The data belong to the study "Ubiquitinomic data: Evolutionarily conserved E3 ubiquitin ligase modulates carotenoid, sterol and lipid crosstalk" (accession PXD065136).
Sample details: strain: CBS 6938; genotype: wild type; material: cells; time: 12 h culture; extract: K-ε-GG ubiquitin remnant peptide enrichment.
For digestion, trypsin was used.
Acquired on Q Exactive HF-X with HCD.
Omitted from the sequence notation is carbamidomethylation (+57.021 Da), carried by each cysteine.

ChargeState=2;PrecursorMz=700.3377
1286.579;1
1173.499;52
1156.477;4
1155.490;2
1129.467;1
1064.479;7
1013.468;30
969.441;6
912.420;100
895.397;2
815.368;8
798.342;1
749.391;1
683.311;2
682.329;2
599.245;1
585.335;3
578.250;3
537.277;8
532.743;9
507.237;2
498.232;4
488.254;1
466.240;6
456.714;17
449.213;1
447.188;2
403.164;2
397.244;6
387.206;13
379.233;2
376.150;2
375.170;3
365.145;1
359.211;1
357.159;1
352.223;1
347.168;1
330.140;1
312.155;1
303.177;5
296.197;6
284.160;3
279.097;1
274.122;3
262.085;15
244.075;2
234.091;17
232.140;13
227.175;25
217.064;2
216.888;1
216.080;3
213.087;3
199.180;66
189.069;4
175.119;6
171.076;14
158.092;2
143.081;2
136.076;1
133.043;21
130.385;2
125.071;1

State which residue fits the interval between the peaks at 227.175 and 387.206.
The residue mass of cysteine (C) with carbamidomethylation is 160.031, which matches the gap of 160.031.

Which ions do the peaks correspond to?
175.12 y1 +R | 303.18 y3 +GA | 466.24 y4 +Y | 537.28 y5 +A | 815.37 y7 +DY | 912.42 y8 +P | 456.71 y8^2+ | 1013.47 y9 +T | 507.24 y9^2+ | 1173.50 y10 +C | 1286.58 y11 +I | 227.18 b2 +LI | 387.21 b3 +C | 488.25 b4 +T | 158.09 y1-NH3 | 449.21 y4-NH3 | 683.31 y6-NH3 | 798.34 y7-NH3 | 895.40 y8-NH3 | 498.23 y9-H2O^2+ | 1155.49 y10-H2O | 1156.48 y10-NH3 | 578.25 y10-H2O^2+ | 199.18 a2 | 359.21 a3 | 213.09 internal-PD | 234.09 internal-CT-CO | 244.08 internal-CT-H2O | 262.09 internal-CT | 274.12 internal-IC | 279.10 internal-DY | 357.16 internal-ICT-H2O | 375.17 internal-ICT | 376.15 internal-PDY | 447.19 internal-PDYA | 133.04 C(cam) immonium | 136.08 Y immonium

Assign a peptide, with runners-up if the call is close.
LICTPDYAYGAR, 0.99

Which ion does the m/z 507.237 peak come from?
The peak at m/z 507.237 is y9^2+: the last 9 residues (TPDYAYGAR), charge 2+.